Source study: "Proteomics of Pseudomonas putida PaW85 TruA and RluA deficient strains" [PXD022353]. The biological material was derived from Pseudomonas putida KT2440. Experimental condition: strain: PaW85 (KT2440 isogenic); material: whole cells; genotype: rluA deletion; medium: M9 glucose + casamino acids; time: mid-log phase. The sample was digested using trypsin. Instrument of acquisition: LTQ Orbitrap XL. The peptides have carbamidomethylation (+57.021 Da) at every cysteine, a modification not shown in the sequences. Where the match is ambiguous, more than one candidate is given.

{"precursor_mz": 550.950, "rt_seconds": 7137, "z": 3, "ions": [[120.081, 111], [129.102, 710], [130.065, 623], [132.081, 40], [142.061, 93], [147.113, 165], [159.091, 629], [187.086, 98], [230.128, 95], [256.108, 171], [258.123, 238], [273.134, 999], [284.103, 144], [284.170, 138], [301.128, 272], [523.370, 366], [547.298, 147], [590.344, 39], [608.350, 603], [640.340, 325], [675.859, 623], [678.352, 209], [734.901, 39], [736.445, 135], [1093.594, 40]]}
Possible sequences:
#1 NWAWEEVKPQVHK, 0.99
Mods: none
Molecular formula: C77H111N21O20
Calculated monoisotopic mass: 1649.8314 Da
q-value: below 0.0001
From protein: Adenosylhomocysteinase (ahcY, A5WA09)
Location: 336-348
Taxon: Pseudomonas putida
Order taken from the database: N1-W2, E5-V7, P9-V11
Explained peaks: 273.134 [a2+]; 129.102 [y1-H2O+]; 159.091 [immonium W]; 675.859 [y11++]; 608.350 [y5+]; 640.340 [y10++]; 301.128 [b2+]; 258.123 [int. WA]; 147.113 [y1+]; 547.298 [y9++]; 284.103 [b2-NH3+]; 284.170 [y2+]; 736.445 [y6+]; 230.128 [int. WA-CO]; 1093.594 [y9+]